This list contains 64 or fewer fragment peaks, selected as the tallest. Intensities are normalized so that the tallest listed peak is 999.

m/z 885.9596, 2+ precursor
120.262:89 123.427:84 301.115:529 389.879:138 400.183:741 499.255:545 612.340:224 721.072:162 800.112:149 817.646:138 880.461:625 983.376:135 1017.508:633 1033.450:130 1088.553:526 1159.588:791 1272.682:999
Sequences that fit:
* [Carbamyl]-AADVVLAAHYASEAALR [35%]
Labelled peaks: 301.12 b3 | 400.18 b4 | 499.26 b5 | 612.34 b6 | 880.46 y8 | 1017.51 y9 | 1088.55 y10 | 1159.59 y11 | 1272.68 y12

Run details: The study's record names Spodoptera frugiperda and Trichoplusia ni. The sample: strain: High Five; material: cells; extract: tryptic peptides, high pH reversed-phase prefractionated; method: MaxQuant Andromeda peak list, HCD FTMS. Enzyme: trypsin. Multiply charged fragments may be listed at their singly charged m/z, since the data were charge-deconvoluted.